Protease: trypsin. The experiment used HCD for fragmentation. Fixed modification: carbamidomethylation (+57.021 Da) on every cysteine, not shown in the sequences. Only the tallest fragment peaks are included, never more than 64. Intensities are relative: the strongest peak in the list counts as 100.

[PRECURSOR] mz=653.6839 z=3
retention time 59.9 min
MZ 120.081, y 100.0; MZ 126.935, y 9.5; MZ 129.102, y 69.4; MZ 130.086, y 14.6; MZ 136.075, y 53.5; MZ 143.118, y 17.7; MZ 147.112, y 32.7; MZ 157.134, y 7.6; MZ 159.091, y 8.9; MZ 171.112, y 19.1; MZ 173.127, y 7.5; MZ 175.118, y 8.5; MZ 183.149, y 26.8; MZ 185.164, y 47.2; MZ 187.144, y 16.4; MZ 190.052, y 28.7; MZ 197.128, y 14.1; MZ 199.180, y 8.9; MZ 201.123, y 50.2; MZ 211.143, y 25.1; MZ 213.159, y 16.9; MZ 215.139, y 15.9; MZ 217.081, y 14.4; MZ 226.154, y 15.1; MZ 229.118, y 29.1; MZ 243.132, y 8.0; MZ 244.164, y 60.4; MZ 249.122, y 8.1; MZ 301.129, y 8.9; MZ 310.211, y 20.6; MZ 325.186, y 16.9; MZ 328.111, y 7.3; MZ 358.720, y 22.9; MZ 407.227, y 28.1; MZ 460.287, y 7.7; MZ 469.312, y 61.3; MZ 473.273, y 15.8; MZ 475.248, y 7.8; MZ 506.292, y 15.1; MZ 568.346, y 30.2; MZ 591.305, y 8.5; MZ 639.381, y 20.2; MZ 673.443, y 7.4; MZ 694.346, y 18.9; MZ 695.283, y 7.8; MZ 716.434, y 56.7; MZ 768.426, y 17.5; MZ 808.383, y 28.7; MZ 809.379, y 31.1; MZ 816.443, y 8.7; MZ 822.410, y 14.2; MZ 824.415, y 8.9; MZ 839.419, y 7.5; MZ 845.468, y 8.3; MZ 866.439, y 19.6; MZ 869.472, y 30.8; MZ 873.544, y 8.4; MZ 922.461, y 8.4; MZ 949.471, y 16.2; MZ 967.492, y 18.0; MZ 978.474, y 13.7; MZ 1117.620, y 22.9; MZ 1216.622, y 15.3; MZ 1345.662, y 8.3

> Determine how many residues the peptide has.
16 residues in total.

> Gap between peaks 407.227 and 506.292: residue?
Measured gap 99.065 versus residue mass 99.068: a match to valine (V).

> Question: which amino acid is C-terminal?
K (lysine).

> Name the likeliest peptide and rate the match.
- VLYHPQQTFEPIVYPK (prob. 0.99)

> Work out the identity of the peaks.
147.11 y1, 244.16 y2, 407.23 y3, 506.29 y4, 716.43 y6, 358.72 y6²⁺, 845.47 y7, 213.16 b2, 866.44 b7, 967.49 b8, 129.10 y1-H2O, 130.09 y1-NH3, 226.15 y2-H2O, 949.47 b8-H2O, 475.25 b8-H2O²⁺, 185.16 a2, 310.21 int PIV, 473.27 int PIVY, 120.08 imm. F, 136.08 imm. Y